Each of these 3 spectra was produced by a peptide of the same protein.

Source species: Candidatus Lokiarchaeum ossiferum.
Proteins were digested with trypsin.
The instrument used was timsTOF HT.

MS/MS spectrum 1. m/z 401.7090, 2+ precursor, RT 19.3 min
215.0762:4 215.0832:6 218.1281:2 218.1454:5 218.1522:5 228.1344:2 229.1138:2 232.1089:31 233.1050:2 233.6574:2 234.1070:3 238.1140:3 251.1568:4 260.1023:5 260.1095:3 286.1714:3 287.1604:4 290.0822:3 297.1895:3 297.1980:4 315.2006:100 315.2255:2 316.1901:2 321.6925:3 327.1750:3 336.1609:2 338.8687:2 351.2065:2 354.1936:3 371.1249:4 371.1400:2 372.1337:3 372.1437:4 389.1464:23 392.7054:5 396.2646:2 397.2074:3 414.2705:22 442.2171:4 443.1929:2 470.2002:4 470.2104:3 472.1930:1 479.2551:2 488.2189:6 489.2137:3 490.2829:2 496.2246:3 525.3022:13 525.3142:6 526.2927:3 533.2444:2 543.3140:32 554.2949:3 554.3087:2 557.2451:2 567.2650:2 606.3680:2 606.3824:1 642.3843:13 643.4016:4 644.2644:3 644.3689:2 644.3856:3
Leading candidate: C[+57.0215]VEVPAK, firm
Fragment matches:
215.0762 4 ?
215.0832 6 ?
218.1281 2 ?
218.1454 5 ?
218.1522 5 y2
228.1344 2 ?
229.1138 2 ?
232.1089 31 a2
233.1050 2 ?
233.6574 2 ?
234.1070 3 ?
238.1140 3 ?
251.1568 4 ?
260.1023 5 ?
260.1095 3 b2
286.1714 3 ?
287.1604 4 ?
290.0822 3 ?
297.1895 3 ?
297.1980 4 ?
315.2006 100 y3
315.2255 2 ?
316.1901 2 ?
321.6925 3 y6^2+
327.1750 3 ?
336.1609 2 ?
338.8687 2 ?
351.2065 2 ?
354.1936 3 ?
371.1249 4 ?
371.1400 2 b3-H2O
372.1337 3 ?
372.1437 4 ?
389.1464 23 b3
392.7054 5 prec-H2O^2+
396.2646 2 ?
397.2074 3 internal EVPA
414.2705 22 y4
442.2171 4 ?
443.1929 2 ?
470.2002 4 ?
470.2104 3 b4-H2O
472.1930 1 ?
479.2551 2 ?
488.2189 6 b4
489.2137 3 ?
490.2829 2 ?
496.2246 3 ?
525.3022 13 y5-H2O
525.3142 6 ?
526.2927 3 y5-NH3
533.2444 2 ?
543.3140 32 y5
554.2949 3 ?
554.3087 2 ?
557.2451 2 ?
567.2650 2 b5-H2O
606.3680 2 ?
606.3824 1 ?
642.3843 13 y6
643.4016 4 ?
644.2644 3 ?
644.3689 2 ?
644.3856 3 ?

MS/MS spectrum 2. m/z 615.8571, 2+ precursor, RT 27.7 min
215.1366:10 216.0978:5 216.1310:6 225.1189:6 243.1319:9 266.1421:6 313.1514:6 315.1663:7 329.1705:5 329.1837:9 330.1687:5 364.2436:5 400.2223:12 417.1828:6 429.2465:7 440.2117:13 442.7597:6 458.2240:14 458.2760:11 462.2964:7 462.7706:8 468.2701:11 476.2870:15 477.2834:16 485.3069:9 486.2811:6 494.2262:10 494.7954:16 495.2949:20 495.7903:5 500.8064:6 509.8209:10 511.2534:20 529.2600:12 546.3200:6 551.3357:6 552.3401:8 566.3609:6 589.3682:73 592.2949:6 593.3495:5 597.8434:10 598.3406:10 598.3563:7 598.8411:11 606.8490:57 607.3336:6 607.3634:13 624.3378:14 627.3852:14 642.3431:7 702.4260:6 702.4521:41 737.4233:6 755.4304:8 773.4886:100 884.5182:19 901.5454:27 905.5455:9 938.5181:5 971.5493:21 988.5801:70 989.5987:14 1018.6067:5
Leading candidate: ELSQAILNSKK, firm
Fragment matches:
215.1366 10 a2
216.0978 5 internal SQ
216.1310 6 ?
225.1189 6 ?
243.1319 9 b2
266.1421 6 ?
313.1514 6 ?
315.1663 7 internal LNS
329.1705 5 ?
329.1837 9 internal LSQ
330.1687 5 b3
364.2436 5 ?
400.2223 12 internal LSQA
417.1828 6 ?
429.2465 7 ?
440.2117 13 b4-H2O
442.7597 6 y8-NH3^2+
458.2240 14 b4
458.2760 11 y4-H2O
462.2964 7 ?
462.7706 8 ?
468.2701 11 ?
476.2870 15 y4
477.2834 16 ?
485.3069 9 ?
486.2811 6 y9-NH3^2+
494.2262 10 ?
494.7954 16 y9^2+
495.2949 20 ?
495.7903 5 ?
500.8064 6 ?
509.8209 10 ?
511.2534 20 b5-H2O
529.2600 12 b5
546.3200 6 ?
551.3357 6 y10^2+
552.3401 8 ?
566.3609 6 ?
589.3682 73 y5
592.2949 6 ?
593.3495 5 ?
597.8434 10 ?
598.3406 10 ?
598.3563 7 ?
598.8411 11 ?
606.8490 57 prec-H2O^2+
607.3336 6 prec-NH3^2+
607.3634 13 ?
624.3378 14 b6-H2O
627.3852 14 ?
642.3431 7 b6
702.4260 6 ?
702.4521 41 y6
737.4233 6 b7-H2O
755.4304 8 b7
773.4886 100 y7
884.5182 19 y8-NH3
901.5454 27 y8
905.5455 9 ?
938.5181 5 ?
971.5493 21 y9-NH3
988.5801 70 y9
989.5987 14 ?
1018.6067 5 ?

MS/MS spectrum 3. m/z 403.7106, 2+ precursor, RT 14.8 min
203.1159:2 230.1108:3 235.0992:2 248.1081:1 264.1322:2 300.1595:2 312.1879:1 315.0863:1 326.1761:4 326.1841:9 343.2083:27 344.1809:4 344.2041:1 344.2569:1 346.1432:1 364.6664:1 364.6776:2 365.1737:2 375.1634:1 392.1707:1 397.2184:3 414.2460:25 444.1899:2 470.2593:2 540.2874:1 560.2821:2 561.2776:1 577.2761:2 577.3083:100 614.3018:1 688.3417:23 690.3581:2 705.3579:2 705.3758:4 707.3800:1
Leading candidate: TQYAPAR, firm
Fragment matches:
203.1159 2 ?
230.1108 3 b2
235.0992 2 ?
248.1081 1 ?
264.1322 2 ?
300.1595 2 ?
312.1879 1 ?
315.0863 1 ?
326.1761 4 ?
326.1841 9 y3-NH3
343.2083 27 y3
344.1809 4 ?
344.2041 1 ?
344.2569 1 ?
346.1432 1 ?
364.6664 1 ?
364.6776 2 ?
365.1737 2 ?
375.1634 1 b3-H2O
392.1707 1 ?
397.2184 3 y4-NH3
414.2460 25 y4
444.1899 2 ?
470.2593 2 ?
540.2874 1 ?
560.2821 2 y5-NH3
561.2776 1 b5
577.2761 2 ?
577.3083 100 y5
614.3018 1 b6-H2O
688.3417 23 y6-NH3
690.3581 2 ?
705.3579 2 ?
705.3758 4 y6
707.3800 1 ?

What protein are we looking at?
Aromatic-amino-acid aminotransferase 2 (NEF87_002444, A0ABY6HUD6).

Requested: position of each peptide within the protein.
ELSQAILNSKK (3-13), TQYAPAR (59-65), CVEVPAK (137-143).

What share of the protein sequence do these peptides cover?
They account for 25 of the protein's 389 residues (6%).